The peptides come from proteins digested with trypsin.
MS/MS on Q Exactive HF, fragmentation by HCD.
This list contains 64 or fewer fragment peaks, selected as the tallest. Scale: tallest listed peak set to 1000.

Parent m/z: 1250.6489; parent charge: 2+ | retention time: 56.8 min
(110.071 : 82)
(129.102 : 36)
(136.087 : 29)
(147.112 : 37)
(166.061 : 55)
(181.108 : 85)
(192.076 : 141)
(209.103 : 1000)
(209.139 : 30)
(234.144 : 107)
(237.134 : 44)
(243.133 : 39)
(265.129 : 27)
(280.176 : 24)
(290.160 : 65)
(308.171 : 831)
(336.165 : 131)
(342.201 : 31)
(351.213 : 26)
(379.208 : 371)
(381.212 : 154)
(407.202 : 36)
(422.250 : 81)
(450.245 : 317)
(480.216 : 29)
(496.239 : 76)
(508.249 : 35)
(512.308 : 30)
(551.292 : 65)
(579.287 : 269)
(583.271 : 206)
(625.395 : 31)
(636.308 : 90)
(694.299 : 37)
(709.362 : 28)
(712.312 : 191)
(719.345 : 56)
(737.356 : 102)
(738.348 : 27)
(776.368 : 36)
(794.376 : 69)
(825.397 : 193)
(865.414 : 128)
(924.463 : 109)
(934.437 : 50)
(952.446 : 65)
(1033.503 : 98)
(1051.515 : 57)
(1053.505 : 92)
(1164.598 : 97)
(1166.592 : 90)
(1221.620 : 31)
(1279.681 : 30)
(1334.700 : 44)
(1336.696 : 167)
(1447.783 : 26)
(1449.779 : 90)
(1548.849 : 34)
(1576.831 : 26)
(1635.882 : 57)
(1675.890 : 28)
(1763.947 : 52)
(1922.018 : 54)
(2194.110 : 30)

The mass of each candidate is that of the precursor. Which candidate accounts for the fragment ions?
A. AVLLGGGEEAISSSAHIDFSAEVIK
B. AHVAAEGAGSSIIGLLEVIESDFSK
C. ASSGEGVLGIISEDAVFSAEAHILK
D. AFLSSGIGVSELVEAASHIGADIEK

B, i.e. AHVAAEGAGSSIIGLLEVIESDFSK. Matched b and y ion counts: 1 for A, 27 for B, 1 for C and 1 for D.

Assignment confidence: 95%
Other contenders: AHVAAEGASGSIIGLLEVIESDFSK (confidence 5%)
Peak annotations under the best match:
ion	m/z
y1+ +K	147.112
y2+ +S	234.144
y3+ +F	381.212
y4+ +D	496.239
y5+ +S	583.271
y6+ +E	712.312
y7+ +I	825.397
y8+ +V	924.463
y9+ +E	1053.505
y10+ +L	1166.592
y11+ +L	1279.681
y12+ +G	1336.696
y13+ +I	1449.779
y19+	1922.018
b2+ +AH	209.103
b3+ +V	308.171
b4+ +A	379.208
b5+ +A	450.245
b6+ +E	579.287
b7+ +G	636.308
b12+	1051.515
b13+ +I	1164.598
b14+ +G	1221.620
b15+ +L	1334.700
b16+ +L	1447.783
b17+ +E	1576.831
b18+ +V	1675.890
y1-H2O+	129.102
y6-H2O+	694.299
b3-H2O+	290.160
b12-H2O+	1033.503
a2+	181.108
a3+	280.176
a4+	351.213
a5+	422.250
a6+	551.292
internal HV-CO	209.139
internal HV	237.134
internal LE	243.133
internal LEV	342.201
immonium H	110.071